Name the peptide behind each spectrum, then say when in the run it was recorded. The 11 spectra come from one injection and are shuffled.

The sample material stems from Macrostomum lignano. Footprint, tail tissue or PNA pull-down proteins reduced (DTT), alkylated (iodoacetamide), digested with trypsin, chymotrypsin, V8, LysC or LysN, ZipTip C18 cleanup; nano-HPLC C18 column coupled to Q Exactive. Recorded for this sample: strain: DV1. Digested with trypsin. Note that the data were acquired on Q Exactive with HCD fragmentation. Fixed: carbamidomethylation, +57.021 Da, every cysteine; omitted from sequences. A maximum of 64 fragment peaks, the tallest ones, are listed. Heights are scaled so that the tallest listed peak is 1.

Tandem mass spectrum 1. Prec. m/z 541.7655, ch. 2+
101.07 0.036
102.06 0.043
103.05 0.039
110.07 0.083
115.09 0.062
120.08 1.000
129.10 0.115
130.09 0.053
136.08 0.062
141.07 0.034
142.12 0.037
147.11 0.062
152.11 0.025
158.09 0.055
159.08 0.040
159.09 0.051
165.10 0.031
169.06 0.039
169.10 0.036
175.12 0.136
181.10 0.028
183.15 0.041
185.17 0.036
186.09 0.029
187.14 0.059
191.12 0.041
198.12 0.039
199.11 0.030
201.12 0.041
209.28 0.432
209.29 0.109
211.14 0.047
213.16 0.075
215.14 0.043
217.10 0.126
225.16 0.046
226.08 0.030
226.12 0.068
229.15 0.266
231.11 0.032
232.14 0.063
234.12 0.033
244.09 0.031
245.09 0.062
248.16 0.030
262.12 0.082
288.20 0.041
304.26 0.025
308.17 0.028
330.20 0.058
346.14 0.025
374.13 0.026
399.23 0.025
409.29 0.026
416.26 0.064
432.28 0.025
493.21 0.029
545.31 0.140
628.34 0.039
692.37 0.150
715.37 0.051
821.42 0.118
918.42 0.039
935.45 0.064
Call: FNEFEQLR (confidence 99%)
Explained peaks: imm(Q) = 101.07, imm(E) = 102.06, imm(F) = 120.08, y1-NH3 = 158.09, y1 = 175.12, int NE-H2O = 226.08, a2 = 234.12, int NE = 244.09, b2-NH3 = 245.09, b2 = 262.12, y2 = 288.20, b3-NH3 = 374.13, y3-NH3 = 399.23, y3 = 416.26, y4 = 545.31, y5 = 692.37, y6 = 821.42, y7-NH3 = 918.42, y7 = 935.45
tR = 34.4 min

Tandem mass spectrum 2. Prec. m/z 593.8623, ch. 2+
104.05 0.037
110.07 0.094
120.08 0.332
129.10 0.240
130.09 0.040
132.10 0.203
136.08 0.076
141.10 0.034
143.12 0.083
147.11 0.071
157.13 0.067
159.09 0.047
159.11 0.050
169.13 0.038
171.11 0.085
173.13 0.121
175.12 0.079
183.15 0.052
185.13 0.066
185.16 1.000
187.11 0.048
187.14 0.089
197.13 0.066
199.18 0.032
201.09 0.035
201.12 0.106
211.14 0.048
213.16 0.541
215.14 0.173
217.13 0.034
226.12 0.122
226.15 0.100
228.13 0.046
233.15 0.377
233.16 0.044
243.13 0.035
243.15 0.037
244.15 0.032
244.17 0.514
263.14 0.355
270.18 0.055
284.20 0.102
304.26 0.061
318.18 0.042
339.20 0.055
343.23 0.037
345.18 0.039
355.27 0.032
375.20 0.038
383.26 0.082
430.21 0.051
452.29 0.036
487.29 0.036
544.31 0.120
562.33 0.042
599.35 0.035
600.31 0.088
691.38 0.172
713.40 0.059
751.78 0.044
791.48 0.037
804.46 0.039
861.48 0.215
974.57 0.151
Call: IVIGLFGGSVPK (confidence 99%)
Explained peaks: imm(F) = 120.08, y1-H2O = 129.10, y1-NH3 = 130.09, int IG-CO = 143.12, y1 = 147.11, int SV-CO = 159.11, int VP-CO = 169.13, int IG = 171.11, a2 = 185.16, int SV = 187.11, int VP = 197.13, b2 = 213.16, y2-H2O = 226.15, y2 = 244.17, int VIG = 270.18, int IGL = 284.20, int GLF = 318.18, y3 = 343.23, a4 = 355.27, int GLFG = 375.20, b4 = 383.26, y5 = 487.29, y6 = 544.31, y7 = 691.38, y8 = 804.46, y9 = 861.48, y10 = 974.57
tR = 47.6 min

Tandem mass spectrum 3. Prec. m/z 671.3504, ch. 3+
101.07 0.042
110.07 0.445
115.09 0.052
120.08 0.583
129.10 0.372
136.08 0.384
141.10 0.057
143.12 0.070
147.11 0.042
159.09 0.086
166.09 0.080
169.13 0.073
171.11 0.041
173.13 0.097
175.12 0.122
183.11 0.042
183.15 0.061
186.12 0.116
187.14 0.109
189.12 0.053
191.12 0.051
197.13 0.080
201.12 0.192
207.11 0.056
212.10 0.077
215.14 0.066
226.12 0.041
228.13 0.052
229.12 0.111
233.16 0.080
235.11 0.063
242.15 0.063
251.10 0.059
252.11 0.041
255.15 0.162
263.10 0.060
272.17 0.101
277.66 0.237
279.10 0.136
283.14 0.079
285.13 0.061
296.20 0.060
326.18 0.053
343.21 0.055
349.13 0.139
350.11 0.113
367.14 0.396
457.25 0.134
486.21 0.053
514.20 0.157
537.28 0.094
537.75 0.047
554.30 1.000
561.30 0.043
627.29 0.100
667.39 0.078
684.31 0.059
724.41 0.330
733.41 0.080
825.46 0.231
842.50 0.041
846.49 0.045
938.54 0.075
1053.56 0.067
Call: DNHFLGKFDLTGIPNAPR (confidence 99%)
Explained peaks: imm(H) = 110.07, imm(F) = 120.08, int LG-CO = 143.12, int LG = 171.11, y1 = 175.12, int GK = 186.12, int LT-CO = 187.14, int LT-H2O = 197.13, int DL-CO = 201.12, int PN = 212.10, int LT = 215.14, int DL = 229.12, int FD-CO = 235.11, int NH = 252.11, y2-NH3 = 255.15, int FD = 263.10, y2 = 272.17, y5^2 = 277.66, int PNA = 283.14, int HF = 285.13, y3-NH3 = 326.18, y3 = 343.21, b3-H2O = 349.13, b3-NH3 = 350.11, b3 = 367.14, y4 = 457.25, a4 = 486.21, b4 = 514.20, y5-NH3 = 537.28, b9^2 = 537.75, y5 = 554.30, b5 = 627.29, y6 = 667.39, b6 = 684.31, y7 = 724.41, y8 = 825.46, y9 = 938.54, y10 = 1053.56
tR = 44.2 min

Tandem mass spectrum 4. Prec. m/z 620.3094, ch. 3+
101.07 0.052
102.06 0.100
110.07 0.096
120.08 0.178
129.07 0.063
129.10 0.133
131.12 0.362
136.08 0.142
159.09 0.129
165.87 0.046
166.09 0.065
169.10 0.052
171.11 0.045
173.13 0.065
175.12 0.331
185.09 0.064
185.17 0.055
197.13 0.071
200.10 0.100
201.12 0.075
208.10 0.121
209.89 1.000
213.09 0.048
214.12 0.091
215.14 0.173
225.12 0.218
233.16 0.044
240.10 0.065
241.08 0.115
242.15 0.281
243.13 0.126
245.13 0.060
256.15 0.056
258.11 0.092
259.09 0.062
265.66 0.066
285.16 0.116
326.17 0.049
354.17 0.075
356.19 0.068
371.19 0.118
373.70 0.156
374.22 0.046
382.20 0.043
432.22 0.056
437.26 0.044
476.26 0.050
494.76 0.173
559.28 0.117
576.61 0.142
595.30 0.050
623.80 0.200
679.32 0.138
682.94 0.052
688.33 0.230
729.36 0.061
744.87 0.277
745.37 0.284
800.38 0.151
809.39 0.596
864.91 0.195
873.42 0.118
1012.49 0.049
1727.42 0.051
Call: IQELEEELESERQAR (confidence 95%)
Explained peaks: imm(Q) = 101.07, imm(E) = 102.06, y1 = 175.12, int QA = 200.10, int EL-CO = 215.14, b2-NH3 = 225.12, int QE-H2O = 240.10, int EE-H2O = 241.08, b2 = 242.15, int EL = 243.13, int QE = 258.11, int EE = 259.09, y4^2 = 265.66, b3-NH3 = 354.17, b3 = 371.19, y6^2 = 373.70, y3 = 374.22, y8^2 = 494.76, y9^2 = 559.28, b5-H2O = 595.30, y10^2 = 623.80, y11-H2O^2 = 679.32, y11^2 = 688.33, y6-NH3 = 729.36, y12^2 = 744.87, y12^2+i = 745.37, y13-H2O^2 = 800.38, y13^2 = 809.39, y14-NH3^2 = 864.91, y14^2 = 873.42
tR = 32.7 min

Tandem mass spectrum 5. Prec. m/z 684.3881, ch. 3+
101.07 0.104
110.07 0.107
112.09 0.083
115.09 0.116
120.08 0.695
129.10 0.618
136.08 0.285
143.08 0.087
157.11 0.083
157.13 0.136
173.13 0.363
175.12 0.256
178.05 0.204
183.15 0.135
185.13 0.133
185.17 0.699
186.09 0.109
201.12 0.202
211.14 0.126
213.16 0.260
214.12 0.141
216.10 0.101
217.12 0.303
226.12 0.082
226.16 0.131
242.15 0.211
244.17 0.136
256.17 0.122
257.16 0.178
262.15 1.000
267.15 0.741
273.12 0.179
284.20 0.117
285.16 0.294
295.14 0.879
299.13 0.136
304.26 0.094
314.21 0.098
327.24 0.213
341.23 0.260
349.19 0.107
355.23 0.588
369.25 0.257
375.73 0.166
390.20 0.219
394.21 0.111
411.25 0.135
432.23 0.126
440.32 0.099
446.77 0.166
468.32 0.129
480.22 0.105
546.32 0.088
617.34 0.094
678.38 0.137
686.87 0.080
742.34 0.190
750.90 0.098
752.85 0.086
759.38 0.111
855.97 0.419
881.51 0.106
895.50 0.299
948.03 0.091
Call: LARPLQAAAAAGALATRGESR (confidence 99%)
Explained peaks: imm(Q) = 101.07, imm(R-NH3) = 112.09, y1-H2O = 157.11, a2 = 157.13, y1 = 175.12, b2 = 185.13, int AAA = 214.12, y4-NH3^2 = 216.10, int GAL = 242.15, int ALA = 256.17, y2 = 262.15, int AAAA = 285.16, b3 = 341.23, b7^2 = 375.73, b8^2 = 411.25, b9^2 = 446.77, b12^2 = 546.32, precursor-H2O^3 = 678.38, y15^2 = 686.87, y16^2 = 750.90, y7-NH3 = 759.38, y18^2 = 855.97, b19^2 = 895.50
tR = 34.6 min

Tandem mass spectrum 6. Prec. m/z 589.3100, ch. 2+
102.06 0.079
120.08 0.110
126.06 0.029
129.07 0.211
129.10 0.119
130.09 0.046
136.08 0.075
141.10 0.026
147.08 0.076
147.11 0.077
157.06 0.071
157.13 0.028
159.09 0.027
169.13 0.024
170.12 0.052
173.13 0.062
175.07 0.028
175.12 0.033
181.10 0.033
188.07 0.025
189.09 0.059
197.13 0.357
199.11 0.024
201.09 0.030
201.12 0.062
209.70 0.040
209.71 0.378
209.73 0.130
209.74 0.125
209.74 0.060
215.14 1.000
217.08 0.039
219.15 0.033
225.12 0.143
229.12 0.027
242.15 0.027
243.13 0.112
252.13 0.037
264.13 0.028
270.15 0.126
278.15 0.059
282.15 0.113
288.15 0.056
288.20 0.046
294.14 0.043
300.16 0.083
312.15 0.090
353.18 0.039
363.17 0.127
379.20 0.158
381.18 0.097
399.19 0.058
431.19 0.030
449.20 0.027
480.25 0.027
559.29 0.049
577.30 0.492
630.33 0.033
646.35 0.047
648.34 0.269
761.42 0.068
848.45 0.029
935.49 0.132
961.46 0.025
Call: EISSLAPTTMK (confidence 99%)
Explained peaks: a1 = 102.06, y1-H2O = 129.10, y1-NH3 = 130.09, int SS-CO = 147.08, y1 = 147.11, int SS-H2O = 157.06, int IS-CO = 173.13, int SS = 175.07, int PT-H2O = 181.10, int PT = 199.11, int IS = 201.12, a2 = 215.14, b2-H2O = 225.12, b2 = 243.13, int APT-H2O = 252.13, int APT = 270.15, y2 = 278.15, int PTT-H2O = 282.15, int ISS = 288.15, int PTT = 300.16, b3-H2O = 312.15, y3 = 379.20, b4-H2O = 399.19, int PTTM = 431.19, y4 = 480.25, y5-H2O = 559.29, y5 = 577.30, y6-H2O = 630.33, y6 = 648.34, y7 = 761.42, y8 = 848.45, y9 = 935.49
tR = 29.9 min

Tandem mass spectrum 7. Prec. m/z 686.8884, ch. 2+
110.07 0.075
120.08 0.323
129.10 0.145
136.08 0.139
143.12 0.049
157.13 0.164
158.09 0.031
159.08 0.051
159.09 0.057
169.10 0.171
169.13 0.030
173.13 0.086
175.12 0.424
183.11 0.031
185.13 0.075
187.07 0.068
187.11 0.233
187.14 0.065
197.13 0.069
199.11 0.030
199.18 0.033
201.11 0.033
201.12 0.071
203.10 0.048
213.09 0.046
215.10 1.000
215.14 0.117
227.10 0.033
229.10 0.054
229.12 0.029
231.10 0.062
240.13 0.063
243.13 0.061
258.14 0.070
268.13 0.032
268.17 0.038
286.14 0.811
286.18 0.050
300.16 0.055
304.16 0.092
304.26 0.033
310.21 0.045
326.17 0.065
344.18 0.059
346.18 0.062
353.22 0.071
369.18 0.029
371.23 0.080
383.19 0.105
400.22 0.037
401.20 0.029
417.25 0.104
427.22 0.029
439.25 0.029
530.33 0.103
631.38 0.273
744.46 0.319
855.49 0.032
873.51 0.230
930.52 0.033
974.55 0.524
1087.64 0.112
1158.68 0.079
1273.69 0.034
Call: VDALTELTLLER (confidence 99%)
Explained peaks: int AL-CO = 157.13, y1-NH3 = 158.09, int DA-CO = 159.08, y1 = 175.12, int AL = 185.13, int DA = 187.07, a2 = 187.11, int LT-CO = 187.14, int LT-H2O = 197.13, int TE-CO = 203.10, int TE-H2O = 213.09, b2 = 215.10, int LT = 215.14, int TE = 231.10, int EL = 243.13, a3 = 258.14, b3-H2O = 268.13, int ALT-H2O = 268.17, b3 = 286.14, int ALT = 286.18, int DAL = 300.16, y2 = 304.16, int LTE-H2O = 326.17, int LTE = 344.18, y3-NH3 = 400.22, int DALT = 401.20, y3 = 417.25, y4 = 530.33, y5 = 631.38, y6 = 744.46, y7-H2O = 855.49, y7 = 873.51, y8 = 974.55, y9 = 1087.64, y10 = 1158.68, y11 = 1273.69
tR = 54.2 min

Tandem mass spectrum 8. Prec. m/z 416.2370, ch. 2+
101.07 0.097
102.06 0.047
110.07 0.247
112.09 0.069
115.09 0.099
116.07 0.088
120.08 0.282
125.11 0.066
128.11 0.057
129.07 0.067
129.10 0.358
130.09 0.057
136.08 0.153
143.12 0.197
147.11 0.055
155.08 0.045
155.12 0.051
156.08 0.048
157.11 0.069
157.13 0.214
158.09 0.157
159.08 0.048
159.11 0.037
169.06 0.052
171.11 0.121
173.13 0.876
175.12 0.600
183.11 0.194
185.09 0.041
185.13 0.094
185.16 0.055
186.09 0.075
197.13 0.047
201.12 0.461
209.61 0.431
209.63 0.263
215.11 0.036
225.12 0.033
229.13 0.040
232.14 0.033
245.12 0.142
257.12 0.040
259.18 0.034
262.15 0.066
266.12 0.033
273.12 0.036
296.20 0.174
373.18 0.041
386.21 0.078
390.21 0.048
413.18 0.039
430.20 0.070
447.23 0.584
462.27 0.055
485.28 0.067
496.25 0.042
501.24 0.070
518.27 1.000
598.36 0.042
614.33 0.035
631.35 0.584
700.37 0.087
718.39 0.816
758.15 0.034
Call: ISLAGQSR (confidence 99%)
Explained peaks: imm(Q) = 101.07, imm(R-NH3) = 112.09, int AG = 129.07, y1-H2O = 157.11, int LA-CO = 157.13, y1-NH3 = 158.09, a2 = 173.13, y1 = 175.12, b2-H2O = 183.11, int LA = 185.13, int GQ = 186.09, b2 = 201.12, y4-H2O^2 = 215.11, y2-NH3 = 245.12, int AGQ = 257.12, y2 = 262.15, int GQS = 273.12, b3-H2O = 296.20, y3-NH3 = 373.18, y3 = 390.21, y4-NH3 = 430.20, y4 = 447.23, y5-NH3 = 501.24, y5 = 518.27, y6-NH3 = 614.33, y6 = 631.35, y7-H2O = 700.37, y7 = 718.39
tR = 21.9 min

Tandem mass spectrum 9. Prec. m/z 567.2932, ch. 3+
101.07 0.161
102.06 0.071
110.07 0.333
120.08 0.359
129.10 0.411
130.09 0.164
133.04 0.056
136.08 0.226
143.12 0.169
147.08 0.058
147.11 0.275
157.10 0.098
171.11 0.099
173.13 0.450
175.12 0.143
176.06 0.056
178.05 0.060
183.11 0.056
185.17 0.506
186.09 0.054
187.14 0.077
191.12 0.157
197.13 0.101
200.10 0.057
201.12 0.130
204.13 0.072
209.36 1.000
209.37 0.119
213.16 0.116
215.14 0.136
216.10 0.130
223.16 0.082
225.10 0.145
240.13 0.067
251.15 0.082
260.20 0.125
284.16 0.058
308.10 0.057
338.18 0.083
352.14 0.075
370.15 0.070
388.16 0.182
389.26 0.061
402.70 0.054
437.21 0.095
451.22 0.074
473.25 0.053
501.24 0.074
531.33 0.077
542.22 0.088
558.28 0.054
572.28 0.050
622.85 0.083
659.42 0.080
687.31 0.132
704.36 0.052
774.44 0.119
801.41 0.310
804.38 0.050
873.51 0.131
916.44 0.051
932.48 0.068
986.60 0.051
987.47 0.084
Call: VLYSHLADPSNQDIK (confidence 99%)
Explained peaks: imm(Q) = 101.07, imm(H) = 110.07, y1-H2O = 129.10, y1-NH3 = 130.09, imm(Y) = 136.08, y1 = 147.11, a2 = 185.17, b2 = 213.16, y2 = 260.20, int SHL = 338.18, int YSH-H2O = 370.15, int YSH = 388.16, int HLAD = 437.21, int LYSH = 501.24, int PSNQD = 542.22, y6 = 704.36, y7 = 801.41, y8 = 916.44, y9 = 987.47
tR = 29.4 min

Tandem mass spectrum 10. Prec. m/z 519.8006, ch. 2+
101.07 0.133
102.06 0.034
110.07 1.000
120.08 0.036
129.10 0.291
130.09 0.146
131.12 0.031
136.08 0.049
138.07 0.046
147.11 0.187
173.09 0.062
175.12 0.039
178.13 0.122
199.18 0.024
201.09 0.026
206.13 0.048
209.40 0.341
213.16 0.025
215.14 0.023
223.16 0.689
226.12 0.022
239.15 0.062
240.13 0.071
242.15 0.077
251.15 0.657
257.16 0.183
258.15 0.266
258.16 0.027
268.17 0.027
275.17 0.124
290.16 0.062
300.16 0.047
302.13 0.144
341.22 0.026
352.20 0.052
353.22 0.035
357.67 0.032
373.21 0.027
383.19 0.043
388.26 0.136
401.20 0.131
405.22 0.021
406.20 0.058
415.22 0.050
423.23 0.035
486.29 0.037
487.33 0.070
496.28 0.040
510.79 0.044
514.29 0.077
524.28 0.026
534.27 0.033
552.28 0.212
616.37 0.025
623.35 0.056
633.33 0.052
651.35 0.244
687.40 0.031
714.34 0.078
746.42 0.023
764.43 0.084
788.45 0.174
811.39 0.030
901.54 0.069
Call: HLTAEVLQK (confidence 99%)
Explained peaks: imm(Q) = 101.07, imm(E) = 102.06, imm(H) = 110.07, y1-H2O = 129.10, y1-NH3 = 130.09, y1 = 147.11, int TA = 173.09, int AE = 201.09, int VL = 213.16, int LT = 215.14, a2 = 223.16, int LQ = 242.15, b2 = 251.15, y2-H2O = 257.16, y2-NH3 = 258.15, y2 = 275.17, int AEV = 300.16, int TAE = 302.13, int VLQ = 341.22, b3 = 352.20, y3 = 388.26, int TAEV = 401.20, b4-H2O = 405.22, int LTAE = 415.22, b4 = 423.23, y4 = 487.33, precursor-H2O^2 = 510.79, a5 = 524.28, b5-H2O = 534.27, b5 = 552.28, y5 = 616.37, a6 = 623.35, b6-H2O = 633.33, b6 = 651.35, y6 = 687.40, b7-H2O = 746.42, b7 = 764.43, y7 = 788.45, y8 = 901.54
tR = 23.4 min

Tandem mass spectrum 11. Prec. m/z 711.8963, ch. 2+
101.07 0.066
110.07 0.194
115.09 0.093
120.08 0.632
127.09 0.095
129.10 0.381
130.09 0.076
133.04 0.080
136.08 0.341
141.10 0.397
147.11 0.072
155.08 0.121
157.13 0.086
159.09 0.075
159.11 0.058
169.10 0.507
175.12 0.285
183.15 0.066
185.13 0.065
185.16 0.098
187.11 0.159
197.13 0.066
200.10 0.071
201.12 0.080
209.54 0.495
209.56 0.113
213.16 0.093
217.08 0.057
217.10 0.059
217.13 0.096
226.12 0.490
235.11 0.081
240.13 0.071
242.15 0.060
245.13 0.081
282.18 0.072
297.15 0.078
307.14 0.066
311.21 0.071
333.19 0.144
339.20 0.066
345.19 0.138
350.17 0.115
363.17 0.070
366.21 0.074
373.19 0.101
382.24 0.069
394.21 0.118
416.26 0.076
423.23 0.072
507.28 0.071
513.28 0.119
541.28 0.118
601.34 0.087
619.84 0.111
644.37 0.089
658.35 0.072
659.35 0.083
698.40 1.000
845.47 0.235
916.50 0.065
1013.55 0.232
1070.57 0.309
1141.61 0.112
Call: LAPAGPAFPGQAAVR (confidence 99%)
Explained peaks: imm(Q) = 101.07, imm(F) = 120.08, a2 = 157.13, y1 = 175.12, b2 = 185.13, int PAG = 226.12, int APA = 240.13, int AAV = 242.15, b3 = 282.18, int APAG = 297.15, int GPAF = 373.19, int PAGPA = 394.21, y4 = 416.26, y8^2 = 423.23, y10^2 = 507.28, int PAGPAF = 541.28, y6 = 601.34, y13^2 = 619.84, y7 = 698.40, y8 = 845.47, y9 = 916.50, y10 = 1013.55, y11 = 1070.57, y12 = 1141.61
tR = 33.6 min